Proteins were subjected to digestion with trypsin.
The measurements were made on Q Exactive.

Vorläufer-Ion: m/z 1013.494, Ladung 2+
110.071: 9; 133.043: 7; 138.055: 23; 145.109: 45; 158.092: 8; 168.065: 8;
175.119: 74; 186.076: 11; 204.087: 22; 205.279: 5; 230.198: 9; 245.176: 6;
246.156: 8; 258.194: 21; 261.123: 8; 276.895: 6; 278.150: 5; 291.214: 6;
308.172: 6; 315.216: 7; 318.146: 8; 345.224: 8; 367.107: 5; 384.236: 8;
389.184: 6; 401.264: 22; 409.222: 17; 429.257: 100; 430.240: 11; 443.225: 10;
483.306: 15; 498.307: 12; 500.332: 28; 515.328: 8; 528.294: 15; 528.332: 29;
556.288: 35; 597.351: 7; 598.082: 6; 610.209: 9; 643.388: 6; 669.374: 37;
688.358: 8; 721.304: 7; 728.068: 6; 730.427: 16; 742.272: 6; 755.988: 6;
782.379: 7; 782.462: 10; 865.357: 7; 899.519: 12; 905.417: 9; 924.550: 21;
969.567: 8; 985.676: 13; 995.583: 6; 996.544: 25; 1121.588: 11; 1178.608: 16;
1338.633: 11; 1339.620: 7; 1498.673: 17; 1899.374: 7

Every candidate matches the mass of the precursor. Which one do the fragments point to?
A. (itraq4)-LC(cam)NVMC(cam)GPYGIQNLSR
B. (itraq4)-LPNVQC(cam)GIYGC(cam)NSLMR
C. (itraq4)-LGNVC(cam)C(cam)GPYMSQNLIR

The answer is C. Per candidate, the matched b and y ions number 3 for A, 2 for B and 14 for C.

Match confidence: 0.99
Peak annotations: 429.257 -> b(3), 175.119 -> y(1), 145.109 -> tag ion, 528.332 -> b(4), 500.332 -> a(4), 401.264 -> a(3), 258.194 -> b(1), 1498.673 -> y(12), 730.427 -> y(6), 1178.608 -> y(10), 498.307 -> y(4)-NH3, 1121.588 -> y(9), 1338.633 -> y(11), 443.225 -> internal SQNL, 905.417 -> b(7), 230.198 -> a(1), 688.358 -> b(5), 261.123 -> internal PY, 158.092 -> y(1)-NH3, 515.328 -> y(4), 318.146 -> internal GPY, 133.043 -> Imm-C(cam), 315.216 -> b(2), 721.304 -> internal PYMSQN, 643.388 -> y(5)